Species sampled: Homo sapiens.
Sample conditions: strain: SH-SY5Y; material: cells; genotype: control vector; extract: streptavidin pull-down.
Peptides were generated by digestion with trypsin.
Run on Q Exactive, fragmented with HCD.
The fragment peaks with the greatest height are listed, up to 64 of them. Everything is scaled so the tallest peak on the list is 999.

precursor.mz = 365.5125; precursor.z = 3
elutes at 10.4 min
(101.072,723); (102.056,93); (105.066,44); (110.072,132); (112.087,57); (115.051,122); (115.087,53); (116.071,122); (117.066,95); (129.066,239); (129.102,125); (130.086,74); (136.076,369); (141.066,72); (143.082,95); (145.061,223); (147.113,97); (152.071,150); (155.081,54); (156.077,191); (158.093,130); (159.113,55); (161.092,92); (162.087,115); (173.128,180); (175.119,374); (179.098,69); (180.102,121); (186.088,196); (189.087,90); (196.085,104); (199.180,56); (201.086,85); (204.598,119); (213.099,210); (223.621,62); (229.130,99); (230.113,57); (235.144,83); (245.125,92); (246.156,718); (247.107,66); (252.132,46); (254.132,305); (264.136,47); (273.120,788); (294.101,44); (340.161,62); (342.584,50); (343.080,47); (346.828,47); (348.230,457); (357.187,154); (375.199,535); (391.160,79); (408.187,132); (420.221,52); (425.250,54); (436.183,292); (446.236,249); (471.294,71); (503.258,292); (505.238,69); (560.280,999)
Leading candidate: SGQYVGGAEAR
Probability correct: 0.99
Modified residues: none
Chemical formula: C45H71N15O17
Calculated mass: 1093.5152 Da
Precursor error: +0.4 ppm
Explained intensity: 65%
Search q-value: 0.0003
Protein: Streptavidin (P22629)
Specificity: one end was not made by the enzyme
Residues whose order the peaks leave open: S1-G2
Peak labels:
(101.072,723) (immonium Q); (102.056,93) (immonium E); (105.066,44) (unassigned); (110.072,132) (unassigned); (112.087,57) (immonium R-NH3); (115.051,122) (int. GG); (115.087,53) (unassigned); (116.071,122) (unassigned); (117.066,95) (a2+); (129.066,239) (int. GA); (129.102,125) (unassigned); (130.086,74) (unassigned); (136.076,369) (immonium Y); (141.066,72) (unassigned); (143.082,95) (unassigned); (145.061,223) (b2+); (147.113,97) (unassigned); (152.071,150) (unassigned); (155.081,54) (unassigned); (156.077,191) (unassigned); (158.093,130) (y1-NH3+); (159.113,55) (unassigned); (161.092,92) (unassigned); (162.087,115) (unassigned); (173.128,180) (unassigned); (175.119,374) (y1+); (179.098,69) (y3-H2O++); (180.102,121) (unassigned); (186.088,196) (int. GQ); (189.087,90) (unassigned); (196.085,104) (unassigned); (199.180,56) (unassigned); (201.086,85) (int. AE); (204.598,119) (unassigned); (213.099,210) (unassigned); (223.621,62) (y4++); (229.130,99) (y2-NH3+); (230.113,57) (unassigned); (235.144,83) (unassigned); (245.125,92) (a3+); (246.156,718) (y2+); (247.107,66) (unassigned); (252.132,46) (y5++); (254.132,305) (unassigned); (264.136,47) (unassigned); (273.120,788) (b3+); (294.101,44) (unassigned); (340.161,62) (unassigned); (342.584,50) (unassigned); (343.080,47) (unassigned); (346.828,47) (unassigned); (348.230,457) (unassigned); (357.187,154) (y3-H2O+); (375.199,535) (y3+); (391.160,79) (unassigned); (408.187,132) (a4+); (420.221,52) (unassigned); (425.250,54) (unassigned); (436.183,292) (b4+); (446.236,249) (y4+); (471.294,71) (unassigned); (503.258,292) (y5+); (505.238,69) (unassigned); (560.280,999) (y6+)